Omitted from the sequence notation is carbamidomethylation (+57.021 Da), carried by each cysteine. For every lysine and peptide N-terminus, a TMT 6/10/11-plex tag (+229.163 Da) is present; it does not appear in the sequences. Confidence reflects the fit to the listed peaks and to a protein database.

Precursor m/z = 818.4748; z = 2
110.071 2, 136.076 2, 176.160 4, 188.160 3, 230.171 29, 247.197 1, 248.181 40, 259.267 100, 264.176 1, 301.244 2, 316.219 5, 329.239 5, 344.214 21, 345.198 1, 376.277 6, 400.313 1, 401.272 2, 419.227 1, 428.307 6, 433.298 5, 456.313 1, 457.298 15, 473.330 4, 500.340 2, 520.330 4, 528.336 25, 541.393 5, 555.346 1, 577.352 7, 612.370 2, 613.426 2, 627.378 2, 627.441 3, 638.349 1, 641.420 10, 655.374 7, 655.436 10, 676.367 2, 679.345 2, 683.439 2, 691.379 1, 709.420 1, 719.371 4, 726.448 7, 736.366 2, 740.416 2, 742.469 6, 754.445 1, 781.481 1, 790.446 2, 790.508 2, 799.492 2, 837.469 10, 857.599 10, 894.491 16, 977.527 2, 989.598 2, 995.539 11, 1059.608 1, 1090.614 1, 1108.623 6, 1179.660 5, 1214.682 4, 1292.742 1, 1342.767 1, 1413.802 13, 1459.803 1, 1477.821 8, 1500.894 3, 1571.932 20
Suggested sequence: NIALTGPYGSGK
P(correct): 0.99
Mods: only the fixed ones
Monoisotopic mass: 1634.9398 Da
Precursor mass error: -2.9 ppm
Backbone bonds with an ion: 11 of 11
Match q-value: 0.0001
From protein: Uncharacterized membrane protein YobI (yobI, O34784)
Residues: 60-71
Assignments: 136.08 [immonium Y] | 230.17 [intact tag] | 316.22 [a1] | 344.21 [b1] | 376.28 [y1] | 433.30 [y2] | 457.30 [b2] | 500.34 [a3] | 520.33 [y3] | 528.34 [b3] | 577.35 [y4] | 613.43 [a4] | 641.42 [b4] | 740.42 [y5] | 742.47 [b5] | 781.48 [b6-18] | 799.49 [b6] | 837.47 [y6] | 894.49 [y7] | 977.53 [y8-18] | 995.54 [y8] | 1059.61 [b8] | 1090.61 [y9-18] | 1108.62 [y9] | 1179.66 [y10] | 1292.74 [y11]

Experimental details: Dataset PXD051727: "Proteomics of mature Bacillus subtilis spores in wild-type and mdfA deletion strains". The origin of the sample is Bacillus subtilis PY79. Sample conditions: strain: PY79; material: mature spores; extract: high pH reversed-phase peptide fraction; fraction: 6. Protease: trypsin. MS used: Orbitrap Fusion.